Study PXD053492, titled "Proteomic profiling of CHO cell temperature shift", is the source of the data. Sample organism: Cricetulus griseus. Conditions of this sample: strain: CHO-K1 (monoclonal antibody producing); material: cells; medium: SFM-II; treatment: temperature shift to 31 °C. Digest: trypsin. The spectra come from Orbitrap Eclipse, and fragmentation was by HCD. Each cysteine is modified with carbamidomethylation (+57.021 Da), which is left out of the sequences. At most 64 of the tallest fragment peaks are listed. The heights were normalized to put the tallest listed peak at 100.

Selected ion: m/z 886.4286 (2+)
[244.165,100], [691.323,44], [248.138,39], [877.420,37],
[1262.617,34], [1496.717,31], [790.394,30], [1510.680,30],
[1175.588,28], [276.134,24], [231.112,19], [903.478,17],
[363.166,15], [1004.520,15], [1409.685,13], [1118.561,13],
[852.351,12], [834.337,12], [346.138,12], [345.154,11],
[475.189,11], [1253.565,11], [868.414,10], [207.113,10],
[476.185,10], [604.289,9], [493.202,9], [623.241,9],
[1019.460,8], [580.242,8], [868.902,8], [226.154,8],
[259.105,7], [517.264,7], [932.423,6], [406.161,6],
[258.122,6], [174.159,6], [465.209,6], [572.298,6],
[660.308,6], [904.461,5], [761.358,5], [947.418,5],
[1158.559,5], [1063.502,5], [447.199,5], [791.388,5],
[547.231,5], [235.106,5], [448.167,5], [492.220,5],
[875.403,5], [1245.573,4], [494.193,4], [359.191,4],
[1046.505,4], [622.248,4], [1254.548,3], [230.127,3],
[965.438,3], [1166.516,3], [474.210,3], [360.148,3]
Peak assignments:
- y2 +PK, 244.165
- y3 +D, 359.191
- y5 +SA, 517.264
- y6 +S, 604.289
- y7 +S, 691.323
- y8 +V, 790.394
- y9 +L, 903.478
- y10 +T, 1004.520
- y11 +N, 1118.561
- y12 +G, 1175.588
- y13 +S, 1262.617
- y14 +F, 1409.685
- y15 +S, 1496.717
- b2 +QF, 276.134
- b3 +S, 363.166
- y2-H2O, 226.154
- y12-NH3, 1158.559
- b2-H2O, 258.122
- b2-NH3, 259.105
- b3-H2O, 345.154
- b3-NH3, 346.138
- b4-H2O, 492.220
- b4-NH3, 493.202
- b5-NH3, 580.242
- b8-NH3, 852.351
- b9-NH3, 965.438
- b15-H2O, 1510.680
- a2, 248.138
- parent-H2O^2, 877.420
- int FS-CO, 207.113
- int FS, 235.106
- int SGNT, 360.148
Peptide call: QFSFSGNTLVSSSADPK (prob. 99%)
Molecular formula: C77H118N20O28
Monoisotopic mass: 1770.8424 Da
Matched intensity: 74%
Bonds covered: 13 of 16
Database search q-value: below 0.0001
Observed mass: 1770.843 Da